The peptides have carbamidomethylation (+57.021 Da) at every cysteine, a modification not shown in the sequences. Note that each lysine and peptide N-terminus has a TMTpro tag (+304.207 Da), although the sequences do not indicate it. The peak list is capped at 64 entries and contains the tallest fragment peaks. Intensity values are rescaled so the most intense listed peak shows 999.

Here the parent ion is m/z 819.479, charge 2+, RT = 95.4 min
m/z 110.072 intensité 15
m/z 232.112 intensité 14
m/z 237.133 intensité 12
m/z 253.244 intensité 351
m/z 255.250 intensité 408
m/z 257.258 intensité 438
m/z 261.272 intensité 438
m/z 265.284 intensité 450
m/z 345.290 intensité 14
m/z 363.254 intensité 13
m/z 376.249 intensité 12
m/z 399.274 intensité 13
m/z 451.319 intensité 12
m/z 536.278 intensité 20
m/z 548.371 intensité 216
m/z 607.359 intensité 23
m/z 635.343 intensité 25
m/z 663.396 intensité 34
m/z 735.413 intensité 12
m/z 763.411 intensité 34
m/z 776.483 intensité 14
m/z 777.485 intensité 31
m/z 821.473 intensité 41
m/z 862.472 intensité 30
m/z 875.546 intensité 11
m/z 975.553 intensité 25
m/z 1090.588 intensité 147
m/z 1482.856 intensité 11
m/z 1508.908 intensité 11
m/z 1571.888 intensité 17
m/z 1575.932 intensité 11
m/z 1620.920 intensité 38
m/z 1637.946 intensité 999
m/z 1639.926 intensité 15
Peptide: ACVQVLDPK (near certain)
Calculated monoisotopic mass: 1636.9468 Da
Precursor neutral mass: 1636.943 Da
Fragment matches:
m/z 110.072 intensité 15 "unassigned"
m/z 232.112 intensité 14 "unassigned"
m/z 237.133 intensité 12 "unassigned"
m/z 253.244 intensité 351 "unassigned"
m/z 255.250 intensité 408 "unassigned"
m/z 257.258 intensité 438 "unassigned"
m/z 261.272 intensité 438 "unassigned"
m/z 265.284 intensité 450 "unassigned"
m/z 345.290 intensité 14 "unassigned"
m/z 363.254 intensité 13 "unassigned"
m/z 376.249 intensité 12 "b_1"
m/z 399.274 intensité 13 "unassigned"
m/z 451.319 intensité 12 "y_1"
m/z 536.278 intensité 20 "b_2"
m/z 548.371 intensité 216 "y_2"
m/z 607.359 intensité 23 "a_3"
m/z 635.343 intensité 25 "b_3"
m/z 663.396 intensité 34 "y_3"
m/z 735.413 intensité 12 "a_4"
m/z 763.411 intensité 34 "b_4"
m/z 776.483 intensité 14 "y_4"
m/z 777.485 intensité 31 "unassigned"
m/z 821.473 intensité 41 "unassigned"
m/z 862.472 intensité 30 "b_5"
m/z 875.546 intensité 11 "y_5"
m/z 975.553 intensité 25 "b_6"
m/z 1090.588 intensité 147 "b_7"
m/z 1482.856 intensité 11 "unassigned"
m/z 1508.908 intensité 11 "unassigned"
m/z 1571.888 intensité 17 "unassigned"
m/z 1575.932 intensité 11 "unassigned"
m/z 1620.920 intensité 38 "unassigned"
m/z 1637.946 intensité 999 "precursor"
m/z 1639.926 intensité 15 "unassigned"

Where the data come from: Source organism: Cricetulus griseus. The proteins were cleaved with trypsin. The instrument used was timsTOF Pro.